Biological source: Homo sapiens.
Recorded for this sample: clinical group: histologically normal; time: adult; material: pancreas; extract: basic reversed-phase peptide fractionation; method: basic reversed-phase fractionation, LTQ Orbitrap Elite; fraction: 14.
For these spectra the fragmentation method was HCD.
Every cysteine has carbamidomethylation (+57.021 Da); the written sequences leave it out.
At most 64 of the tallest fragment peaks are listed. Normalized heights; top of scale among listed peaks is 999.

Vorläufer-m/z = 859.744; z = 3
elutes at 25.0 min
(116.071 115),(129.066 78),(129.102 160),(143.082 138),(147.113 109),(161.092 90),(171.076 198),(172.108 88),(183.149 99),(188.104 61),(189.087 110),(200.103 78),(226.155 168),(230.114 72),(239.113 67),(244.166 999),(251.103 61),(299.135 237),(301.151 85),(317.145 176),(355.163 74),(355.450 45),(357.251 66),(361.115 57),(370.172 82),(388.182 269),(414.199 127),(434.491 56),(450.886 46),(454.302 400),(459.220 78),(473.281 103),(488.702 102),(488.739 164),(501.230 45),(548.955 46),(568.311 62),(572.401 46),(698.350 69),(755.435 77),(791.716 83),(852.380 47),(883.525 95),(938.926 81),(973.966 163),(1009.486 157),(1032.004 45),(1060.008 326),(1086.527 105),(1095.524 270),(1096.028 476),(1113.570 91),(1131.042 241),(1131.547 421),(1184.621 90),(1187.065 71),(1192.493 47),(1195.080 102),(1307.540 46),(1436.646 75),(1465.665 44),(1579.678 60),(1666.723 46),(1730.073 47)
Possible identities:
- STQAATASSRNSCAADDKATEPLPK (prob. 99%)
Monoisotopic mass: 2576.2137 Da
Intensity explained: 74%
Backbone bonds with an ion: 15 of 24
Stretches of unproven order: S1-T2, S8-A14, A19-E21
Ion assignments: 244.166 (y2) | 1096.028 (y21^2 M+1) | 1131.547 (y22^2 M+1) | 454.302 (y4) | 1060.008 (y20^2) | 1095.524 (y21^2) | 388.182 (b4) | 1131.042 (y22^2) | 299.135 (b3-18) | 171.076 (b2-18) | 317.145 (b3) | 226.155 (y2-18) | 973.966 (y18^2) | 129.102 (y1-18) | 1009.486 (y19^2) | 143.082 (internal-AA) | 189.087 (b2) | 147.113 (y1) | 1086.527 (y21-18^2) | 1195.080 (y23^2) | 883.525 (y8) | 1113.570 (y10) | 161.092 (a2) | 1184.621 (y11) | 172.108 (internal-QA-28) | 301.151 (internal-TQA) | 370.172 (b4-18) | 459.220 (b5) | 200.103 (internal-QA) | 755.435 (y7) | 230.114 (internal-TQ) | 357.251 (y3) | 1579.678 (b16)